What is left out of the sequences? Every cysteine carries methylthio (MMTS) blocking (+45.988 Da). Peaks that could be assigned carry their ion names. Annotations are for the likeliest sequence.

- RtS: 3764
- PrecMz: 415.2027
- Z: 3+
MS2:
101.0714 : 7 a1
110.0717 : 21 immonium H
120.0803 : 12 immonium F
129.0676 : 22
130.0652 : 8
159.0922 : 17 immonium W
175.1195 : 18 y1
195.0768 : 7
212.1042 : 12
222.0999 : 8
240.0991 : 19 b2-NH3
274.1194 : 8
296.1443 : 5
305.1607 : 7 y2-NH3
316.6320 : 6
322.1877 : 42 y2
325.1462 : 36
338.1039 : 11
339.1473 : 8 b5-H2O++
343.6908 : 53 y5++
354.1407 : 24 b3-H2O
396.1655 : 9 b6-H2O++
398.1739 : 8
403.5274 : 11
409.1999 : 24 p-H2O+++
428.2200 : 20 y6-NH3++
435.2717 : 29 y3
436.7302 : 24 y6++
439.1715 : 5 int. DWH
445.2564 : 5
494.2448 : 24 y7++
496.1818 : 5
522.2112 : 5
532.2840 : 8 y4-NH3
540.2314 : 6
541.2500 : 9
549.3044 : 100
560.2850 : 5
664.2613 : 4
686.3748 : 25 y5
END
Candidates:
- QQDWHNIFR (near certain)
Modifications: none
Matched intensity: 58%
Bonds covered: 6 of 8
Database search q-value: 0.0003

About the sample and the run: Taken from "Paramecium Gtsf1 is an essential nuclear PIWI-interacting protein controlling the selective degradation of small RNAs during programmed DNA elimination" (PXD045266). Organism(s): Paramecium triaurelia. Conditions of this sample: strain: 51; material: whole cells; time: about 1.5 h before onset of autogamy; extract: anti-FLAG immunoprecipitation. The enzyme used for digestion was trypsin. Tandem mass spectra were obtained on LTQ Orbitrap Elite.